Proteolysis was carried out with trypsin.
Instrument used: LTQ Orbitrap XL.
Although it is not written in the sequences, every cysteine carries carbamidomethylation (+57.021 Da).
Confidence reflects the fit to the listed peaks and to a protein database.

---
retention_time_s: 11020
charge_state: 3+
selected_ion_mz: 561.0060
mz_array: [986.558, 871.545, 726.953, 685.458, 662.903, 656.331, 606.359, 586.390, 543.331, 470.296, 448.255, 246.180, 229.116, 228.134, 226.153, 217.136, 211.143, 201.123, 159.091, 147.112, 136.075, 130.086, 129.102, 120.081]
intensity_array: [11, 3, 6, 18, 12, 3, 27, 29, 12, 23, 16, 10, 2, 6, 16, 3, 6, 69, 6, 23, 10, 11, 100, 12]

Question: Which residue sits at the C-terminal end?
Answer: K, that is, lysine.

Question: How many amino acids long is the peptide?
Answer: Length: 14 residues.

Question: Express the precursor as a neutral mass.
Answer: 1679.996 Da, obtained as 3 × (m/z − 1.00728).

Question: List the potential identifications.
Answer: DLKLPKDWVVQIVK
Probability: 0.99
Competing matches: none in contention

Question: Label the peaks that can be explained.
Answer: y1-18 at 129.102, a2 at 201.123, y5 at 586.390, y10^2+ at 606.359, b4 at 470.296, y1 at 147.112, y6 at 685.458, internal-PK at 226.153, y11^2+ at 662.903, y1-17 at 130.086, y8 at 986.558, y2 at 246.180, Imm-W at 159.091, y12^2+ at 726.953, internal-LP at 211.143, internal-VQ at 228.134, y7 at 871.545, b2 at 229.116

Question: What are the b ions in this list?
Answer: b2 and b4.

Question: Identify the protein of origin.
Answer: Amino-acid ABC transporter-binding protein YhdW (yhdW, Q88NB5), residues 288 to 301.